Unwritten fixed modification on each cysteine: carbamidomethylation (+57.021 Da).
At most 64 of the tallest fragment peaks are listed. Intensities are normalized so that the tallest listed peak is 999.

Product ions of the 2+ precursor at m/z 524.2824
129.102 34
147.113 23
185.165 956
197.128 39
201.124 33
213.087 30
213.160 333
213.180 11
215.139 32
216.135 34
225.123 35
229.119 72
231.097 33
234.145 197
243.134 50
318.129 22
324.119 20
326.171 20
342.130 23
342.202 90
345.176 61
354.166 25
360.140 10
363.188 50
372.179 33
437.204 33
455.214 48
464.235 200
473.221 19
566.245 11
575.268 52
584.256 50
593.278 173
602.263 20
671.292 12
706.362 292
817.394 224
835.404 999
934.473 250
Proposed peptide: IVQ(deam)LETESK - 99%
Chemical formula: C45H78N10O18; Theoretical neutral mass: 1046.5496 Da; Precursor error: +0.7 ppm; Protein: F-box only protein 5 (FBXO5, Q9UKT4); Protein positions: 105-113; Organism: Homo sapiens; Observed mass: 1046.550 Da; Residues the ladder does not order: none
Assigned peaks: [(835.404, "y7"), (185.165, "a2"), (213.160, "b2"), (706.362, "y6"), (934.473, "y8"), (817.394, "y7-H2O"), (464.235, "y4"), (234.145, "y2"), (593.278, "y5"), (342.202, "b3"), (229.119, "int VQ(deam)"), (345.176, "y3-H2O"), (575.268, "y5-H2O"), (243.134, "int Q(deam)L"), (363.188, "y3"), (129.102, "y1-H2O"), (216.135, "y2-H2O"), (372.179, "int Q(deam)LE"), (231.097, "int ET"), (201.124, "int VQ(deam)-CO"), (215.139, "int Q(deam)L-CO"), (213.087, "int ET-H2O"), (354.166, "int Q(deam)LE-H2O"), (147.113, "y1"), (342.130, "int ETE-H2O"), (318.129, "int TES"), (473.221, "int Q(deam)LET"), (360.140, "int ETE")]

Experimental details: The sample comes from Homo sapiens. Protease: trypsin. Fragmented by HCD.